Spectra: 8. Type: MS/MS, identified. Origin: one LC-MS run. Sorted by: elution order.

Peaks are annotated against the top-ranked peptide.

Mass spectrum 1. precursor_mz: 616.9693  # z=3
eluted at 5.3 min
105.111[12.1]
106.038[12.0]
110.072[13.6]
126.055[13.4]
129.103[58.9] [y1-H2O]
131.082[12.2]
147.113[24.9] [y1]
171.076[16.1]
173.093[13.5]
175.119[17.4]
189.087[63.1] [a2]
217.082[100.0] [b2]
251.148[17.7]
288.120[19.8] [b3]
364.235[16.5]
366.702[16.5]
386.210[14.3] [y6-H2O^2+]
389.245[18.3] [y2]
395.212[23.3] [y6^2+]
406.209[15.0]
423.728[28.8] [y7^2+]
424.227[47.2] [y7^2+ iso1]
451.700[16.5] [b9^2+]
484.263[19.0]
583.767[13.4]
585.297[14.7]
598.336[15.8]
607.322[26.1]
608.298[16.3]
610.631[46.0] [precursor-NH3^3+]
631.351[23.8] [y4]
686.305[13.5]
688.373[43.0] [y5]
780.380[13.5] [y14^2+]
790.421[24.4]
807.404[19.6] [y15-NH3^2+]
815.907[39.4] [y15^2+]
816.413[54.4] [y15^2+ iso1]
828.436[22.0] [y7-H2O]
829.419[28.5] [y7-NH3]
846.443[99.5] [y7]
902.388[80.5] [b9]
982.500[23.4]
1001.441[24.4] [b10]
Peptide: SEAEKNEGGVGTGNQK(gg)K via the M+2 peak (0.95)
Molecular formula: C73H123N25O31
Cleavages seen: 9 of 16

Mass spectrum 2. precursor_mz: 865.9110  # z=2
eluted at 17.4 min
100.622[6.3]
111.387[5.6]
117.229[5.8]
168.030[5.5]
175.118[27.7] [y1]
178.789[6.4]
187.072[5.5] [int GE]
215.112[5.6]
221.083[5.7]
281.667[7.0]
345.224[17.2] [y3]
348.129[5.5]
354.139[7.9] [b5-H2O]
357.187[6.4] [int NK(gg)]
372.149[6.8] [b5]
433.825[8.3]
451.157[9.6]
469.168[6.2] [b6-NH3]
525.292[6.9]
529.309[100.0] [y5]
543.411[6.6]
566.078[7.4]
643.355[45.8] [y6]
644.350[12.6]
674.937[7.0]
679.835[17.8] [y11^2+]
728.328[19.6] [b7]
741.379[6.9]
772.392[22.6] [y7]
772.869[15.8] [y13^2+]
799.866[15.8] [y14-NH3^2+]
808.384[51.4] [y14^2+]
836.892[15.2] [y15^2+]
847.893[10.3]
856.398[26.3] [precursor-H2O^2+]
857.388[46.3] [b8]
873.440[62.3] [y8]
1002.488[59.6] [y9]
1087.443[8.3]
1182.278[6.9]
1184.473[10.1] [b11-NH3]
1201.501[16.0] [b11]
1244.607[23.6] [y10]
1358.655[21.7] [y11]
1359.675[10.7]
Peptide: GGAGENK(gg)ETENPSGIR via the M+1 peak (0.99)
Molecular formula: C68H112N24O29
Cleavages seen: 12 of 15
Protein's organism: Arabidopsis thaliana

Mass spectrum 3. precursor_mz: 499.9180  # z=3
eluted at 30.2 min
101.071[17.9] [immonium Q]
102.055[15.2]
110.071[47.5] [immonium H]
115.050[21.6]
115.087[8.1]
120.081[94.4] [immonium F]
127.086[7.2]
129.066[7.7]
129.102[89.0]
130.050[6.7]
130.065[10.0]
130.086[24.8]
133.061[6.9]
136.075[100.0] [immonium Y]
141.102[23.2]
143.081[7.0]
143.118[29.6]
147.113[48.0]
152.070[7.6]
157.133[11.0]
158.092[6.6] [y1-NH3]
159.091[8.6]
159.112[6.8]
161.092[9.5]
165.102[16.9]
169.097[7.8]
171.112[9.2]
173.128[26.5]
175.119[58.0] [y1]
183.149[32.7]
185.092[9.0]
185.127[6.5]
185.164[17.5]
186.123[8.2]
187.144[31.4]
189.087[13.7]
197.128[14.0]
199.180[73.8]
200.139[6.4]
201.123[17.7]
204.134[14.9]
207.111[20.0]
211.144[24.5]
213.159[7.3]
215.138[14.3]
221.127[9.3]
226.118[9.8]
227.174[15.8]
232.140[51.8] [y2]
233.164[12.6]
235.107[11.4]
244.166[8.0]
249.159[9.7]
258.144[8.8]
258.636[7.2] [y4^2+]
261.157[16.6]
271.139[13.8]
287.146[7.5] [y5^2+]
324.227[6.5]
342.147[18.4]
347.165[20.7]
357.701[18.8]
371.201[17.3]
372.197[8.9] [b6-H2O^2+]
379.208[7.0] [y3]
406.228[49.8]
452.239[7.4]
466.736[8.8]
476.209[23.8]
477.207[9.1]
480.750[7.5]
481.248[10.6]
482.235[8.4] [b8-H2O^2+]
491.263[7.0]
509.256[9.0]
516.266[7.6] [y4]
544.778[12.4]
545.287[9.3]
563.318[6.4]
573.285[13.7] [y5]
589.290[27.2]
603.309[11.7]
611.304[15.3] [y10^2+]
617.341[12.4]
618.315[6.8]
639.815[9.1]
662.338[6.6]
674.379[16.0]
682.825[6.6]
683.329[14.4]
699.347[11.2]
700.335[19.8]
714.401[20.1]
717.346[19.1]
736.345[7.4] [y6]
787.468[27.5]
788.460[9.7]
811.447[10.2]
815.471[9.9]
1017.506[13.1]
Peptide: FQK(gg)TAAYGHFGR via the M+1 peak (0.85)
Molecular formula: C68H97N21O18
Cleavages seen: 7 of 11

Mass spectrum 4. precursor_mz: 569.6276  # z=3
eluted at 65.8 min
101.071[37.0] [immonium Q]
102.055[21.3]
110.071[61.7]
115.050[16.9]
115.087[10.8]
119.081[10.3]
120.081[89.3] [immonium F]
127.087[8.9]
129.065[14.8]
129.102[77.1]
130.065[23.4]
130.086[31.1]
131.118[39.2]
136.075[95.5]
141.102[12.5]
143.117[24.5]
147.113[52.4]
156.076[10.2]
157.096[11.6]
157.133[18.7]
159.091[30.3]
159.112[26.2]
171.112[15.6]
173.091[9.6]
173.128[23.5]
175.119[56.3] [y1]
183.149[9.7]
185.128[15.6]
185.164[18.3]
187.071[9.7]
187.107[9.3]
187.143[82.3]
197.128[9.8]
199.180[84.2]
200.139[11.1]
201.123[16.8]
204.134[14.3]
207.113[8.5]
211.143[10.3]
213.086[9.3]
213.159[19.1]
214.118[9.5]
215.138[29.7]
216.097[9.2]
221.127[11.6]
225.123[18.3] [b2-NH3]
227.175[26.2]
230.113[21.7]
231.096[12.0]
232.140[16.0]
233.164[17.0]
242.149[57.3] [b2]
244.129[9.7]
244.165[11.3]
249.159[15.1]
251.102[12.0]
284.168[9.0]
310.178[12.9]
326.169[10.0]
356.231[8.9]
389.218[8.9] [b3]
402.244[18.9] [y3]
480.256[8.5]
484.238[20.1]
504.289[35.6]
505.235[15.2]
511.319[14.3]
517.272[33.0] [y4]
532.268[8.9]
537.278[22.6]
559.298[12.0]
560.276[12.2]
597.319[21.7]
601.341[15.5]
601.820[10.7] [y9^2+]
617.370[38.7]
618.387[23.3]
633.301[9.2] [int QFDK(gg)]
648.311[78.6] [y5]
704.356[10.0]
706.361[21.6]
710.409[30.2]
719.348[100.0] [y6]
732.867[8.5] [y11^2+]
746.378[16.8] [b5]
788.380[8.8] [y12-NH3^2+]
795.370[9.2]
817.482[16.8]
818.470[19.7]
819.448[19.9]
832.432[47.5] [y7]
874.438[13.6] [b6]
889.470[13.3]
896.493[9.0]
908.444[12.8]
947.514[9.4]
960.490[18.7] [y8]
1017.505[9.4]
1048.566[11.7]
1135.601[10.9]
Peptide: LQFDK(gg)QLAMDNIR via the M+1 peak (0.99)
Molecular formula: C73H120N22O23S
Cleavages seen: 10 of 12

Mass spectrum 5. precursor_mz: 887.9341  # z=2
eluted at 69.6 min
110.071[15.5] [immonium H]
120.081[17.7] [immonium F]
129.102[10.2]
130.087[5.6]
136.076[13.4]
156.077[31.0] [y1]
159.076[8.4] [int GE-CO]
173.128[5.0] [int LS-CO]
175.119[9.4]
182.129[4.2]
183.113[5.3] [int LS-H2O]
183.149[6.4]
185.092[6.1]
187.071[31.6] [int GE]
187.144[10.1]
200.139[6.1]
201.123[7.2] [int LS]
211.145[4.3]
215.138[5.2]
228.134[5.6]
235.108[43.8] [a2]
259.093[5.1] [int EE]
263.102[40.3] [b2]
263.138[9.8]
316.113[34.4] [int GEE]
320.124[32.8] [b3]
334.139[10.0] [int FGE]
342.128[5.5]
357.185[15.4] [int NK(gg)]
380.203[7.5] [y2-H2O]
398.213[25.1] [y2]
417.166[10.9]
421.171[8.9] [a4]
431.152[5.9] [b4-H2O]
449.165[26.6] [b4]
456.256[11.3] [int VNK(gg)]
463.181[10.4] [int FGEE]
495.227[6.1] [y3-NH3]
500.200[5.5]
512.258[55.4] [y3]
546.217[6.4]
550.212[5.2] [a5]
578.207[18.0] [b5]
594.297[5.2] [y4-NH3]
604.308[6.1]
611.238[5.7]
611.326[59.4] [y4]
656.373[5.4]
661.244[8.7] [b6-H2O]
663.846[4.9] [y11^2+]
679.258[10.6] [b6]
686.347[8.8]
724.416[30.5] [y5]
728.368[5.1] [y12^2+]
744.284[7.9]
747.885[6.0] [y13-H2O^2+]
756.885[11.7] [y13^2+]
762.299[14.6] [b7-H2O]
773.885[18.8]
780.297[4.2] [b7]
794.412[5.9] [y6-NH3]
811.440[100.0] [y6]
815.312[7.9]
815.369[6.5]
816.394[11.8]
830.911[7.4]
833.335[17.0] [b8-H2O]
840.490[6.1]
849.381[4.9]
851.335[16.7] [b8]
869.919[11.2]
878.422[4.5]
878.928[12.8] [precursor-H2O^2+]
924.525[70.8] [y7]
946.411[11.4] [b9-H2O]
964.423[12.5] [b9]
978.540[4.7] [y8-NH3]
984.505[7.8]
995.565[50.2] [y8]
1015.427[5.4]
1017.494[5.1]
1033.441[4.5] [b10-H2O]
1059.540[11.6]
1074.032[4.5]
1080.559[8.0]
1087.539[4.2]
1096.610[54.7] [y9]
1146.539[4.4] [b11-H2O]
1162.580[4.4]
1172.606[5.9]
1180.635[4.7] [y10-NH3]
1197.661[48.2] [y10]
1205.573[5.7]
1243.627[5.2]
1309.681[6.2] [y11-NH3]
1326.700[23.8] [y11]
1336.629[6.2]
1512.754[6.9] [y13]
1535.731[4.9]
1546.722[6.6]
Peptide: DFGEETTALSIVNK(gg)H (0.99)
Molecular formula: C76H119N21O28
Cleavages seen: 13 of 14

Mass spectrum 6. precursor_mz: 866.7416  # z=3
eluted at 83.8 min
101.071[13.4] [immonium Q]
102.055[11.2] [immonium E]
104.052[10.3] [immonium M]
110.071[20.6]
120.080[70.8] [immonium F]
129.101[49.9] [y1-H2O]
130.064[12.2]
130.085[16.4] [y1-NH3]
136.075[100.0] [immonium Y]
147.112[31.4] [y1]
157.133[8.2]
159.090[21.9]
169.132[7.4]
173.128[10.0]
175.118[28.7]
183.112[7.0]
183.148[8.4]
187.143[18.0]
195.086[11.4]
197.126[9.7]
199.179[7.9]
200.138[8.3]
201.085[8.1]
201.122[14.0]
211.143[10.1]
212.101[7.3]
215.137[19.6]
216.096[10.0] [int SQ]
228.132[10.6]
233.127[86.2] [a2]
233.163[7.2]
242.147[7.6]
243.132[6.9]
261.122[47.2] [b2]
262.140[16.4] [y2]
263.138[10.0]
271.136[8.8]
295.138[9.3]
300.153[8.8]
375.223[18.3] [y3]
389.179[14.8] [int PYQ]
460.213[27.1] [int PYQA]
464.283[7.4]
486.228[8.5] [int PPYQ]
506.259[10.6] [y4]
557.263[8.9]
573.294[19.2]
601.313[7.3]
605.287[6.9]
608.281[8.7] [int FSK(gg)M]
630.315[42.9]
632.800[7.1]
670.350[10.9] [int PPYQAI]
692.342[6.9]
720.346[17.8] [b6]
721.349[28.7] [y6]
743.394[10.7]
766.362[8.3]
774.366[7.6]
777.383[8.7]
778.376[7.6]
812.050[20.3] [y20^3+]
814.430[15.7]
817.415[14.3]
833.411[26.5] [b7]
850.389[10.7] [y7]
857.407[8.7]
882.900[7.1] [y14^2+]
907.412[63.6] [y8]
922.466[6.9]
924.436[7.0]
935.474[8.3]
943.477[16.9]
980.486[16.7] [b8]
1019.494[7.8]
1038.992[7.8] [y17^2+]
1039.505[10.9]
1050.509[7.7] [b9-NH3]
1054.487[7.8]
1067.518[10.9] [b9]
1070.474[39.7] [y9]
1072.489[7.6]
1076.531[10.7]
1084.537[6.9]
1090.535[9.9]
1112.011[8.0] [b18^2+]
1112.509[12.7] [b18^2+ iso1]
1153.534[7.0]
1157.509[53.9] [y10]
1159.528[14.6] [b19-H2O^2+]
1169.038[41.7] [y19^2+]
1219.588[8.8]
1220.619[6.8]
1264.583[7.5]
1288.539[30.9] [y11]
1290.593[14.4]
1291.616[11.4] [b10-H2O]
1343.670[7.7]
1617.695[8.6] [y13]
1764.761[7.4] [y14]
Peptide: YPPYQAIFSK(gg)MSYGESQMLDK via the M+1 peak (0.99)
Molecular formula: C117H173N27O36S2
Cleavages seen: 17 of 20

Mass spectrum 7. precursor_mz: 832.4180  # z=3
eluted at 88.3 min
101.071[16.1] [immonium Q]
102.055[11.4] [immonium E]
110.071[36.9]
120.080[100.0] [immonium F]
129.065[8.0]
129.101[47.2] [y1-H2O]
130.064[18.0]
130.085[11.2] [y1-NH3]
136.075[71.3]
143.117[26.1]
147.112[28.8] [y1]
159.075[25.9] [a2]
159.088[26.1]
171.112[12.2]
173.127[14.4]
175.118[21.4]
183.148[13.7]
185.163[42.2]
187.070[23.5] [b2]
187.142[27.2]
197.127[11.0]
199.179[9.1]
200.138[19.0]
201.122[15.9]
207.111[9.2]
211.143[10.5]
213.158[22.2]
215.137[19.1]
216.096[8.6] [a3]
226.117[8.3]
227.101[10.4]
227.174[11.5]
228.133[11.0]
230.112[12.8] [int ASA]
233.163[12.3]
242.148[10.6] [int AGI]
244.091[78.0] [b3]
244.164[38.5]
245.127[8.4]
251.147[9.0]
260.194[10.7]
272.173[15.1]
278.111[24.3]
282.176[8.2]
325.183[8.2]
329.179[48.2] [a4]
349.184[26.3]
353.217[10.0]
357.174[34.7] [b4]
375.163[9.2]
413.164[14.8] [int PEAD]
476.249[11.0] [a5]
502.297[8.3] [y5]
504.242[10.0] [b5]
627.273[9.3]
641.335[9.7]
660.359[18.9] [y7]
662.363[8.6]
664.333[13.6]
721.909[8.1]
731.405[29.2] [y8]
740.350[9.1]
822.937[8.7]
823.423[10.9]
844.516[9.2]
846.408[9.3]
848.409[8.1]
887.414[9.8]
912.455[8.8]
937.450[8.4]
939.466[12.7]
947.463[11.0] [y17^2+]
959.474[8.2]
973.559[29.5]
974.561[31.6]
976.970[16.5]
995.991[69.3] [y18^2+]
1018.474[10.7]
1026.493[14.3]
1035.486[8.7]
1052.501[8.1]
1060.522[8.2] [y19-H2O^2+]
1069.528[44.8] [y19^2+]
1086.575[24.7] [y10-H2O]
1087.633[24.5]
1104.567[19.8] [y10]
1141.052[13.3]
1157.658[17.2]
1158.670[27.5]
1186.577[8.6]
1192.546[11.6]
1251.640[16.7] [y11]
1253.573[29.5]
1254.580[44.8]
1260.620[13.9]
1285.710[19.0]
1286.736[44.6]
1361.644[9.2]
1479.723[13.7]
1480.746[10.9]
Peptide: DAGIFPEADVDLFMK(gg)ASAAQGVK via the M+1 peak (0.99)
Molecular formula: C110H172N28O36S
Cleavages seen: 11 of 22

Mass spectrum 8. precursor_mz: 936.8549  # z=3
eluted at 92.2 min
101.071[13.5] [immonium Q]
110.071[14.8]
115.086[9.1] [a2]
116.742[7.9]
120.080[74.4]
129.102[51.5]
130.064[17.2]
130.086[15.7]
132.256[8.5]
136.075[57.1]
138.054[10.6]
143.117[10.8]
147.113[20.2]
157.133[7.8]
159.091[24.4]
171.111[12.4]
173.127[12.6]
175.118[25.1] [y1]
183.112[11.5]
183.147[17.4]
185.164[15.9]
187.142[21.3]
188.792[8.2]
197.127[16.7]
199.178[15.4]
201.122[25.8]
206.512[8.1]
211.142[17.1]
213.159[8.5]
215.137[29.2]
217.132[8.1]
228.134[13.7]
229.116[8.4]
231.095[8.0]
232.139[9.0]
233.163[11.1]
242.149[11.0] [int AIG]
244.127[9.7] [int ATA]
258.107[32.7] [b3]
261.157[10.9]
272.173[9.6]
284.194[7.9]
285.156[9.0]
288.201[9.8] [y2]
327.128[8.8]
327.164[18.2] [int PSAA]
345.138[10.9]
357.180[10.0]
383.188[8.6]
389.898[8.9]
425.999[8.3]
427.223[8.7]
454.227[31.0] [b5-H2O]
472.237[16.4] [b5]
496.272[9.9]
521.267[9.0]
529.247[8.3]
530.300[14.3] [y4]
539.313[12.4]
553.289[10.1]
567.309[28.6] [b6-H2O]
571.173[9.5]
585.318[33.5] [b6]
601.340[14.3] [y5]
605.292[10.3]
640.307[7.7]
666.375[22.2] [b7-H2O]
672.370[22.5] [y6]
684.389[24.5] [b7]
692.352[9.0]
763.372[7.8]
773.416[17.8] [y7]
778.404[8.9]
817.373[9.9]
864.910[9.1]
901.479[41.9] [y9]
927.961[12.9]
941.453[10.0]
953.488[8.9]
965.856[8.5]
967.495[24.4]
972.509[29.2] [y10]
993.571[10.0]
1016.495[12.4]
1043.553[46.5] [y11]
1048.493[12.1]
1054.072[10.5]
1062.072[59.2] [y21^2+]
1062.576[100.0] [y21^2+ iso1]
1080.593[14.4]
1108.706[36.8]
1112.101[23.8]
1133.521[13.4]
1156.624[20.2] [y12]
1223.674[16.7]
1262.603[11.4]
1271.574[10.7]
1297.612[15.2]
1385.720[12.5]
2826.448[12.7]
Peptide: AADLTLVPSAAIGK(gg)DLIAAGATAANQLR via the M+2 peak (0.99)
Molecular formula: C121H208N36O40
Cleavages seen: 14 of 27

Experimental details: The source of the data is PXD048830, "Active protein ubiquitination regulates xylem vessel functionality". The sample comes from Arabidopsis thaliana. The sample: material: seedling; treatment: dexamethasone (DEX); dose: 10 uM; time: 6 h; medium: Murashige and Skoog medium; extract: ubiquitin remnant (K-ε-GG) peptide immunoprecipitation. Enzyme: trypsin. Fragmentation by HCD; spectra measured on Q Exactive Plus.